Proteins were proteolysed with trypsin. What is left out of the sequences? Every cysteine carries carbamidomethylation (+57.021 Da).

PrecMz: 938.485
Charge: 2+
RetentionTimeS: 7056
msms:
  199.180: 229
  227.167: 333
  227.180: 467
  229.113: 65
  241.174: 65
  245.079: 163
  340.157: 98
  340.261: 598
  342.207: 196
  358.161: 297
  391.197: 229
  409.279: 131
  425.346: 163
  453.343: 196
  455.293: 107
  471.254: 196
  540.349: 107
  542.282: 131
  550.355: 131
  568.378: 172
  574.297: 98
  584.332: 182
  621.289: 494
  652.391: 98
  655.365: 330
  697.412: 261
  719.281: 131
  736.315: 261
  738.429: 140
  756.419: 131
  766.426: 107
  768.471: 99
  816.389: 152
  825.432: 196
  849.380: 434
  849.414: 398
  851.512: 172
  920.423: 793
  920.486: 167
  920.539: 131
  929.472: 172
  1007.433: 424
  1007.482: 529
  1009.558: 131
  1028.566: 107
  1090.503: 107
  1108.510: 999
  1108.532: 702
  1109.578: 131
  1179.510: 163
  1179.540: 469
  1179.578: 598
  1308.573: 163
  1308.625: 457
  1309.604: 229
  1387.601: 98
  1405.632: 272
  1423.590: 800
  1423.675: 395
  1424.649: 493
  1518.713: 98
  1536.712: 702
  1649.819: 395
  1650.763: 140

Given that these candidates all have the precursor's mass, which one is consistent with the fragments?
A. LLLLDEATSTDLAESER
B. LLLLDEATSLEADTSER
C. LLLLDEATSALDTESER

C, namely LLLLDEATSALDTESER. Totals of matched b and y ions: 12 for A, 12 for B and 15 for C.

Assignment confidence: 0.99
Annotated peaks:
- 391.197: y3
- 621.289: y5
- 736.315: y6
- 849.380: y7
- 920.423: y8
- 1007.482: y9
- 1108.510: y10
- 1179.540: y11
- 1308.573: y12
- 1423.590: y13
- 1536.712: y14
- 340.261: b3
- 453.343: b4
- 568.378: b5
- 697.412: b6
- 719.281: y6-NH3
- 1090.503: y10-H2O
- 1405.632: y13-H2O
- 1518.713: y14-H2O
- 816.389: y15-H2O++
- 550.355: b5-H2O
- 1009.558: b10-H2O
- 199.180: a2
- 425.346: a4
- 929.472: parent-H2O++
- 358.161: internal LDE